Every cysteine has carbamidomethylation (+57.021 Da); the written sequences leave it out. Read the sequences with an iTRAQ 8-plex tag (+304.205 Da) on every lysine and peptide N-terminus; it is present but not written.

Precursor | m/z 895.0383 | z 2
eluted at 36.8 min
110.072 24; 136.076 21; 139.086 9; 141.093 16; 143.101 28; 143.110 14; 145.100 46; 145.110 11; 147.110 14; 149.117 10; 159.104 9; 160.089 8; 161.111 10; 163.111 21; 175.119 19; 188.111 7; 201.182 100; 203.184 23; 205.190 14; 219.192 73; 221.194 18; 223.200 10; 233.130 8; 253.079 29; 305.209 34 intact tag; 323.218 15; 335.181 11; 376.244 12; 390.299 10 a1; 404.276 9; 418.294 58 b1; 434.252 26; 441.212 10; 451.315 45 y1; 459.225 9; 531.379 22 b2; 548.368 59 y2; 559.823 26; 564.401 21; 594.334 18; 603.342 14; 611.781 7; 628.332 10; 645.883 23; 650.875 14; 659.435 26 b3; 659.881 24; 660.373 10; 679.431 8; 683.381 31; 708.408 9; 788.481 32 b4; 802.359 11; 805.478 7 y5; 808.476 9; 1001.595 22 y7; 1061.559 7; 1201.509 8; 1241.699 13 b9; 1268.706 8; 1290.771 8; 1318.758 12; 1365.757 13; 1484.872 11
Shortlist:
- ILQEPVGAEPK: 99%
Mods: only the fixed ones; Chemical formula: C67[13C]14H137N19[15N]2O23; Error: +0.8 ppm; Intensity explained: 26%; Organism: Penaeus vannamei; Precursor neutral mass: 1788.062 Da; Order taken from the database: P5-V6, G7-E9

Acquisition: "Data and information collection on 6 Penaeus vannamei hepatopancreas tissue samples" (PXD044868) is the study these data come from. Biological source: Penaeus vannamei. The peptides come from proteins digested with trypsin. Spectra from Q Exactive HF.